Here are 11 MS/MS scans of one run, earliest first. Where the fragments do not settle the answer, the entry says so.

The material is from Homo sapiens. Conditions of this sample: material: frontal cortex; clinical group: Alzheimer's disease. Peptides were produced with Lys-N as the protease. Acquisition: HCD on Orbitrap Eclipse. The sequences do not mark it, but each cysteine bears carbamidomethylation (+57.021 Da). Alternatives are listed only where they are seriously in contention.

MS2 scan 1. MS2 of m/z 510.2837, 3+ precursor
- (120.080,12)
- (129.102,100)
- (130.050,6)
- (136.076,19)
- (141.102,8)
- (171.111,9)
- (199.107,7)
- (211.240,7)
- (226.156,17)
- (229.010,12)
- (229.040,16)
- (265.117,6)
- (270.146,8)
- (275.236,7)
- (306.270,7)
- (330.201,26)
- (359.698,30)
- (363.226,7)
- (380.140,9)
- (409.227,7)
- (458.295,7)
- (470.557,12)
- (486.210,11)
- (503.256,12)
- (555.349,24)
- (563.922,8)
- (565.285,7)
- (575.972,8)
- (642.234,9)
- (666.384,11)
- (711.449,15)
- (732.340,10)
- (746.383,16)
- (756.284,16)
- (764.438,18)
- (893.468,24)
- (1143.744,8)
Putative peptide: KKCESIVEPKPTL - 90%
Formula: C67H117N17O21S
Precursor error: -2.5 ppm
Neutral mass: 1527.829 Da
Interpreted peaks: y3 at 330.201 | y4 at 458.295 | y5 at 555.349 | b2 2+ at 129.102 | b6 at 746.383 | y6-H2O at 666.384

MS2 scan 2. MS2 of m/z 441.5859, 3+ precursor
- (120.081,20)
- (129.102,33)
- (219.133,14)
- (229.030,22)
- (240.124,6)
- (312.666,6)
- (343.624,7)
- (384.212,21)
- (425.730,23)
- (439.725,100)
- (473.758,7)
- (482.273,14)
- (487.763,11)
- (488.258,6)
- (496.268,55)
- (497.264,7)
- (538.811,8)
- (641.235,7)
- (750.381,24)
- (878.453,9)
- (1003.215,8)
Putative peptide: KLNEQHQLILS - 90%
Formula: C58H99N17O18
Precursor error: +0.4 ppm
Neutral mass: 1321.736 Da
Interpreted peaks: y2 at 219.133 | b6 at 750.381 | b7 2+ at 439.725 | b8 2+ at 496.268

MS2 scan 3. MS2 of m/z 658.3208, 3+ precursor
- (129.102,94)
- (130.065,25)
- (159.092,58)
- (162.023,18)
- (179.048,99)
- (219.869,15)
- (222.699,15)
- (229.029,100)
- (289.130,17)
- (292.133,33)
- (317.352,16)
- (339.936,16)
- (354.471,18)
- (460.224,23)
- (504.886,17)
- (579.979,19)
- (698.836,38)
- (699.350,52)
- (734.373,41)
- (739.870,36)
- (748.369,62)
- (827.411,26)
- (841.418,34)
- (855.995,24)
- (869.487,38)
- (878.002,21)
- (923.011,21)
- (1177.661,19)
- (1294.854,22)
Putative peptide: KCGVETNNRLHSVWLC - 90%
Formula: C83H133N27O25S2
Precursor error: -0.1 ppm
Neutral mass: 1971.941 Da
Interpreted peaks: y1 at 179.048 | y2 at 292.133 | b2 at 289.130 | b12 2+ at 698.836 | b13 2+ at 748.369 | b14 2+ at 841.418 | b13-NH3 2+ at 739.870 | immonium W at 159.092

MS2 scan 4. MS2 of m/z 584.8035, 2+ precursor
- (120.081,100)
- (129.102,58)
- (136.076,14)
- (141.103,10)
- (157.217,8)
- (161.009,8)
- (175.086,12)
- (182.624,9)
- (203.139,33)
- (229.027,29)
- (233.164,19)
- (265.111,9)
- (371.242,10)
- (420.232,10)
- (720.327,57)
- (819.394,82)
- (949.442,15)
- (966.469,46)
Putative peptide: KQYGNEVFLA - 90%
Formula: C54H81N13O16
Precursor error: +0.0 ppm
Neutral mass: 1167.592 Da
Interpreted peaks: y2 at 203.139 | b3 at 420.232 | b6 at 720.327 | b7 at 819.394 | b8 at 966.469 | b8-NH3 at 949.442 | immonium F at 120.081 | immonium Y at 136.076

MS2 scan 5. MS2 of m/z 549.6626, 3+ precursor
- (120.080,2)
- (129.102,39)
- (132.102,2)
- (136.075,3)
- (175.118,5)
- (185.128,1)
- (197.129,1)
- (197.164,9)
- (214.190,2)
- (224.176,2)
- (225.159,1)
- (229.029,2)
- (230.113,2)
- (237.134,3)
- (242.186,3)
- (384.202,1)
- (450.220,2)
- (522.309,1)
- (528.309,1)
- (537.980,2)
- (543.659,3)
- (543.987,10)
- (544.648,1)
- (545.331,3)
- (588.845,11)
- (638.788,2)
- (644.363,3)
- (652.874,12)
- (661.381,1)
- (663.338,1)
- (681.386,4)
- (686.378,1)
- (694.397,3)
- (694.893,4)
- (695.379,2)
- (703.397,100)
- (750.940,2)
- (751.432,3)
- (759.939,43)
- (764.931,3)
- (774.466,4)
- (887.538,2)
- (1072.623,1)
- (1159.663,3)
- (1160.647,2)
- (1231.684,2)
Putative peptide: KITQSNAILRYIAR - 99%
Formula: C73H127N23O20
Precursor error: +1.9 ppm
Neutral mass: 1645.966 Da
Interpreted peaks: y1 at 175.118 | y9 2+ at 545.331 | y10 2+ at 588.845 | y11 2+ at 652.874 | y12 2+ at 703.397 | y13 2+ at 759.939 | b2 at 242.186 | y5-NH3 at 661.381 | y6-NH3 at 774.466 | y7-NH3 at 887.538 | y9-NH3 at 1072.623 | y10-NH3 at 1159.663 | y11-NH3 2+ at 644.363 | y12-H2O 2+ at 694.397 | y13-H2O 2+ at 750.940 | y13-NH3 2+ at 751.432 | b2-H2O at 224.176 | b2-NH3 at 225.159 | a2 at 214.190 | prec-H2O 3+ at 543.659 | prec-NH3 3+ at 543.987 | internal AI at 185.128 | internal TQ at 230.113 | immonium Y at 136.075 | y12-H2O 2+ isotope at 694.893

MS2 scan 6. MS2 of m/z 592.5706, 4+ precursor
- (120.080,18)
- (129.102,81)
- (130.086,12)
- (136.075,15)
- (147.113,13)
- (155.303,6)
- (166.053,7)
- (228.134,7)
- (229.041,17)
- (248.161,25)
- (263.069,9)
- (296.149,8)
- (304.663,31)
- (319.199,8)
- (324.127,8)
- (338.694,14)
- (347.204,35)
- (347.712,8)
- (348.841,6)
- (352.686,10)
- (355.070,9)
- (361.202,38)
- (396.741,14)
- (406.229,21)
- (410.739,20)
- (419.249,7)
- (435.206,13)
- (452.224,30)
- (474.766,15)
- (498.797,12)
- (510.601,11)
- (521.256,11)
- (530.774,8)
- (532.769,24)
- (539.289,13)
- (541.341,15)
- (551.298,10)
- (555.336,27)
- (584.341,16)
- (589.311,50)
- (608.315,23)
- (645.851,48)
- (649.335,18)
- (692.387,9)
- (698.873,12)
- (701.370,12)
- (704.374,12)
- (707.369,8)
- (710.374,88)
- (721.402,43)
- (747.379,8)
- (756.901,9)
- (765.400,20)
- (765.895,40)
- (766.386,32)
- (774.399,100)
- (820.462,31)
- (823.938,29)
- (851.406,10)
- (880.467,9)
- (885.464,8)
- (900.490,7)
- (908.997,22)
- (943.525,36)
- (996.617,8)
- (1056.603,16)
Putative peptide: KEGHVGLVQELLGRGSSVDSATK - 99%
Formula: C100H171N31O35
Precursor error: -0.9 ppm
Neutral mass: 2366.253 Da
Interpreted peaks: y1 at 147.113 | y2 at 248.161 | y3 at 319.199 | y4 at 406.229 | y5 at 521.256 | y7 at 707.369 | y9 at 851.406 | y11 2+ at 532.769 | y12 2+ at 589.311 | y13 2+ at 645.851 | y14 2+ at 710.374 | y15 2+ at 774.399 | y16 2+ at 823.938 | y17 2+ at 880.467 | y18 2+ at 908.997 | b4 at 452.224 | b5 at 551.298 | b6 at 608.315 | b6 2+ at 304.663 | b7 at 721.402 | b7 2+ at 361.202 | b8 at 820.462 | b8 2+ at 410.739 | b9 2+ at 474.766 | b10 2+ at 539.289 | y1-H2O at 129.102 | y1-NH3 at 130.086 | y14-H2O 2+ at 701.370 | y15-H2O 2+ at 765.400 | y15-NH3 2+ at 765.895 | y18-NH3 2+ at 900.490 | b4-NH3 at 435.206 | b6-NH3 2+ at 296.149 | b7-NH3 at 704.374 | b7-NH3 2+ at 352.686 | b10-NH3 2+ at 530.774 | internal VQ at 228.134 | internal EGH at 324.127

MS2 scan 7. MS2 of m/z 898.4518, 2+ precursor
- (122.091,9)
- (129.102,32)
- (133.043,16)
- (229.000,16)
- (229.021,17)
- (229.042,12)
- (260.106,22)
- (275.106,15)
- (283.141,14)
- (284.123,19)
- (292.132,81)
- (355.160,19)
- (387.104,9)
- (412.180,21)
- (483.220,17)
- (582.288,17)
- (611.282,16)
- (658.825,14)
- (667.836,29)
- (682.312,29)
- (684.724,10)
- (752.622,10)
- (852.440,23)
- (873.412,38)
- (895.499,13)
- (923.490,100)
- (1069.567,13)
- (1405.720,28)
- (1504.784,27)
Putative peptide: KLPGQEGAAAPGEAGAVCL - 60%
Neutral mass: 1794.889 Da
Interpreted peaks: y2 at 292.132 | y9 at 873.412 | b10 at 923.490 | b15 2+ at 667.836 | b16 at 1405.720 | b17 at 1504.784 | b15-H2O 2+ at 658.825 | a10 at 895.499 | internal VC at 260.106 | internal PGQ at 283.141 | internal PGE at 284.123 | internal APGE at 355.160 | internal PGQE at 412.180 | internal PGEAGA at 483.220 | immonium C(cam) at 133.043

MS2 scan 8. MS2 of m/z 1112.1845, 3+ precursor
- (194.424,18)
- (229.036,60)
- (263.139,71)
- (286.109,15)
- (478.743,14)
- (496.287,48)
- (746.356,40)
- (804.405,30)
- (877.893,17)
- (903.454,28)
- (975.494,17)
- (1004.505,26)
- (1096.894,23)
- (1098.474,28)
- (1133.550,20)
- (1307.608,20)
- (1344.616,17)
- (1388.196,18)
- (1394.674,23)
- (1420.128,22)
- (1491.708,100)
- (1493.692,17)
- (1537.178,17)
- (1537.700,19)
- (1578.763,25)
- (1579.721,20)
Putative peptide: KAQPAPPELNSESEDYSPSSSETVRSPNSPF - 90%
Formula: C142H216N38O55
Precursor error: +1.3 ppm
Neutral mass: 3333.532 Da
Interpreted peaks: y2 at 263.139 | y7 at 804.405 | y8 at 903.454 | y9 at 1004.505 | y10 at 1133.550 | y12 at 1307.608 | y13 at 1394.674 | y14 at 1491.708 | y14 2+ at 746.356 | y15 at 1578.763 | y26 2+ at 1420.128 | b5 at 496.287

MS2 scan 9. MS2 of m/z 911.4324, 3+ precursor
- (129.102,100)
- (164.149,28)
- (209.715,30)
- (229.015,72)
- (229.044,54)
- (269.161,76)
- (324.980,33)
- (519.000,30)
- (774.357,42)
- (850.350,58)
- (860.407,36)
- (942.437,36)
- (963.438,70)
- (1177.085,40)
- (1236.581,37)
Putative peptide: KNDEAEYICIAENKAGEQDATIHL - 60%
Neutral mass: 2731.275 Da
Interpreted peaks: y2 at 269.161 | b7 at 850.350 | b8 at 963.438 | b10 at 1236.581

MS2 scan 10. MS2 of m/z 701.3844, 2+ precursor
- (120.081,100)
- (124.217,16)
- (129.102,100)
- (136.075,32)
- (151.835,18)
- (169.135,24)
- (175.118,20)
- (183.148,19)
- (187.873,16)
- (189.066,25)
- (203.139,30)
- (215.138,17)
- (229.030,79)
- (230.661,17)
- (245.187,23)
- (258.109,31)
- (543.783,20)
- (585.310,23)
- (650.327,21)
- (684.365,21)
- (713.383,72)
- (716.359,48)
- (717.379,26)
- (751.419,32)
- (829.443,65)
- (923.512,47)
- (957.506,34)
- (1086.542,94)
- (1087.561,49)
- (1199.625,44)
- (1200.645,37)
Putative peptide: KPVEDFIQELLA - 90%
Formula: C65H104N14O20
Precursor error: -0.6 ppm
Neutral mass: 1400.754 Da
Interpreted peaks: y2 at 203.139 | b6 at 716.359 | b7 at 829.443 | b8 at 957.506 | b9 at 1086.542 | b9 2+ at 543.783 | b10 at 1199.625 | immonium F at 120.081

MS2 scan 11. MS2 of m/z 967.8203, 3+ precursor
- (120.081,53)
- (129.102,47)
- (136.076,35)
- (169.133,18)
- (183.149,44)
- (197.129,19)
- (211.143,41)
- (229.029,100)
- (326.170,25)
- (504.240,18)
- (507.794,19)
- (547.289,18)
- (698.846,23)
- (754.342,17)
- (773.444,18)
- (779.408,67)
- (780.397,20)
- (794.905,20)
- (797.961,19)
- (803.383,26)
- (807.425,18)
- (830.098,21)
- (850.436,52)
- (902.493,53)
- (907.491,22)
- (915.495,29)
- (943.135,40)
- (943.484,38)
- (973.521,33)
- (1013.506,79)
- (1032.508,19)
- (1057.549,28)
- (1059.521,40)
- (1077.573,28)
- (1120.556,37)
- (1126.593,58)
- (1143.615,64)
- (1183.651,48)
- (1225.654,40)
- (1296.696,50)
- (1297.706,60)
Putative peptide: KQGQYSPM[Oxidation]AIEEQVAVIYAGVRGYLD - 90%
Formula: C129H201N33O41S
Precursor error: +0.4 ppm
Neutral mass: 2900.439 Da
Interpreted peaks: y7 at 779.408 | y8 at 850.436 | y9 at 1013.506 | y10 at 1126.593 | y11 at 1225.654 | y12 at 1296.696 | b9 2+ at 504.240 | b10 at 1120.556 | b14 2+ at 803.383 | b2-H2O 2+ at 120.081 | immonium Y at 136.076 | y12 isotope at 1297.706